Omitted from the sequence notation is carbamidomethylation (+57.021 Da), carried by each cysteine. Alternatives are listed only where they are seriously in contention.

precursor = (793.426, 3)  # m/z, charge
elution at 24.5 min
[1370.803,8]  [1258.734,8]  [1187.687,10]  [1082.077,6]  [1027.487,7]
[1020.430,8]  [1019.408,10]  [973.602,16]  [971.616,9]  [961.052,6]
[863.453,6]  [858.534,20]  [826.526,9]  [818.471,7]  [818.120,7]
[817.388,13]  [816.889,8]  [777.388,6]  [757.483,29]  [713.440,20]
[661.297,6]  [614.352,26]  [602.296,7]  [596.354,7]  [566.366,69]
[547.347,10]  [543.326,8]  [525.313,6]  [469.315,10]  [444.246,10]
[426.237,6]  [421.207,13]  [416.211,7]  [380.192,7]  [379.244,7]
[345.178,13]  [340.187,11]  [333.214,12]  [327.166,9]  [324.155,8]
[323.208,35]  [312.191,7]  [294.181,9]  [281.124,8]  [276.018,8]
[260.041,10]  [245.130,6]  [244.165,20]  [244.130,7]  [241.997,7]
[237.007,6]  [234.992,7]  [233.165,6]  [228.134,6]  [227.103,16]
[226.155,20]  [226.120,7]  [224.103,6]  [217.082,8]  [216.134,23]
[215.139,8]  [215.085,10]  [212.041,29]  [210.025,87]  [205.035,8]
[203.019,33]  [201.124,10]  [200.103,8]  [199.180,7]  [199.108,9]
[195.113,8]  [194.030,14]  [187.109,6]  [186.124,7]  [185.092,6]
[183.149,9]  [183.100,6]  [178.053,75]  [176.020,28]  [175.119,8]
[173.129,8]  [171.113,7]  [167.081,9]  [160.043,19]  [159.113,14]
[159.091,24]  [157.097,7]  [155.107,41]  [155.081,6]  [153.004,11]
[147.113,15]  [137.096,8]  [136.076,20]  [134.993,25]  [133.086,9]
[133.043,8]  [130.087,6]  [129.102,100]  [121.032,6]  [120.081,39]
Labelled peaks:
147.113 → y1
333.214 → y3
547.347 → y5
757.483 → y7
379.244 → y7++
858.534 → y8
971.616 → y9
1187.687 → y11
1258.734 → y12
1082.077 → y20++
216.134 → b2
345.178 → b3
416.211 → b4
602.296 → b5
129.102 → y1-H2O
130.087 → y1-NH3
215.139 → y4-NH3++
199.108 → b2-NH3
327.166 → b3-H2O
120.081 → immonium F
159.091 → immonium W
Best candidate: SKEAWDAGKFASEITPITISVK, very strong
Mods: none; Calculated monoisotopic mass: 2377.2529 Da; Backbone bonds with an ion: 12 of 21; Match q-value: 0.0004; Protein match: Acetyl-CoA acetyltransferase, mitochondrial (Acat1, Q8QZT1); Observed mass: 2377.256 Da; Stretches of unproven order: S1-K2, D6-F10, S12-E13, P16-I17, T18-I19, S20-V21

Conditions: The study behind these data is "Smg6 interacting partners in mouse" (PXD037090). This one is from Mus musculus. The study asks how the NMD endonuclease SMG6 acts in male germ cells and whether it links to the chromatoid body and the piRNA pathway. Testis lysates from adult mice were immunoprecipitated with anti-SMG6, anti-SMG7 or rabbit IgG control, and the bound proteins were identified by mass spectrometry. Conditions of this sample: material: testis lysate; treatment: immunoprecipitation with anti-SMG6. Cleavage enzyme: trypsin. Fragmentation by HCD; spectra measured on LTQ Orbitrap Elite.